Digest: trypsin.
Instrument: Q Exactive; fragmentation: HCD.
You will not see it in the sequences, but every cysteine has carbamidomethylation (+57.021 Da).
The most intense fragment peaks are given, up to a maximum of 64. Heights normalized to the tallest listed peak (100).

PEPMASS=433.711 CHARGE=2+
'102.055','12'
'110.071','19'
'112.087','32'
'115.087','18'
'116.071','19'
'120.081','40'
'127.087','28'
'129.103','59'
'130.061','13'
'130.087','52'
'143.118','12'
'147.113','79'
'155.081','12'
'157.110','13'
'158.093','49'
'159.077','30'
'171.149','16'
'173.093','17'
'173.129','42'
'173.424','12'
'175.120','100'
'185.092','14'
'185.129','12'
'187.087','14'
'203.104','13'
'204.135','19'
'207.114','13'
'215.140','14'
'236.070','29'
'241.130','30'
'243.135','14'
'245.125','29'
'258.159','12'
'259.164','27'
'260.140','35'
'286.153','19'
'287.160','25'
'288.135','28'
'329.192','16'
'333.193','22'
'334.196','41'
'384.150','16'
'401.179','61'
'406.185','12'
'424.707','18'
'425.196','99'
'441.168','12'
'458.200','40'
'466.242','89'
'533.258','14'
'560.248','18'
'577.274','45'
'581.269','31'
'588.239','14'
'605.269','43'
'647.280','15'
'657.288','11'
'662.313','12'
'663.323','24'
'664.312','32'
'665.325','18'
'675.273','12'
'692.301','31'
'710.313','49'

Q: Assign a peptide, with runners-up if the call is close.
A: REDGFSR - 99%

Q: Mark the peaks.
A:
ion	m/z
imm E	102.06
imm R-NH3	112.09
imm F	120.08
y1-H2O	157.11
y1-NH3	158.09
y1	175.12
y2-NH3	245.13
a2	258.16
b2	286.15
b3-NH3	384.15
b3	401.18
precursor-H2O++	424.71
precursor-NH3++	425.20
b4	458.20
y4	466.24
a5	577.27
y5	581.27
b5-NH3	588.24
b5	605.27
b6-NH3	675.27
b6	692.30
y6	710.31

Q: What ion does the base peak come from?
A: The peak at m/z 175.120 is the ion y1, which here means the last residue (R), charge 1+.

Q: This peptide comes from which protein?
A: RNA-binding protein CP29B, chloroplastic (CP29B, Q9ZUU4), residues 173 to 179; the same sequence is also encoded elsewhere (other genes: 5).

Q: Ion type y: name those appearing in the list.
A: y1, y4, y5 and y6.